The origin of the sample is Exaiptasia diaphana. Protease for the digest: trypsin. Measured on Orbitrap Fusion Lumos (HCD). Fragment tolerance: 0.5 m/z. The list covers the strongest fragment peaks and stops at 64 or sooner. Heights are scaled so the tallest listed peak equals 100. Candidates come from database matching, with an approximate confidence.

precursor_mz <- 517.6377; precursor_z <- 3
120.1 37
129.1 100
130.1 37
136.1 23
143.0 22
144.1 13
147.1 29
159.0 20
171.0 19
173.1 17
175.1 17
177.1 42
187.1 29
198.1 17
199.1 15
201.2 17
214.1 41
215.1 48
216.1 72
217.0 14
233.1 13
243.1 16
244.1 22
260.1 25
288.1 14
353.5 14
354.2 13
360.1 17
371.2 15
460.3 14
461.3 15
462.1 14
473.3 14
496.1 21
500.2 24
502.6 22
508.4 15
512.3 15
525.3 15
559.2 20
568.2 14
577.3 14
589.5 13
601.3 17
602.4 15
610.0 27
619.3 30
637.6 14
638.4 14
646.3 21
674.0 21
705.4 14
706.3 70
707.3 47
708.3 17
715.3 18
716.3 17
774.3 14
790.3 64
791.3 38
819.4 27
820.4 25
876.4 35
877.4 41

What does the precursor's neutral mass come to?
A neutral mass of 1549.891 Da follows from (m/z − 1.00728) × 3.

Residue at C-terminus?
K, that is, lysine.

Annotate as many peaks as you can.
y1 147.1 | y2 260.1 | y6 715.3 | y8++ 496.1 | y10++ 610.0 | y11++ 674.0 | b10++ 646.3 | y1-H2O 129.1 | a1 177.1 | imm(F) 120.1

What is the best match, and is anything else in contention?
1. [Carbamidomethyl]-FKEVFKDNIIIK [0.85]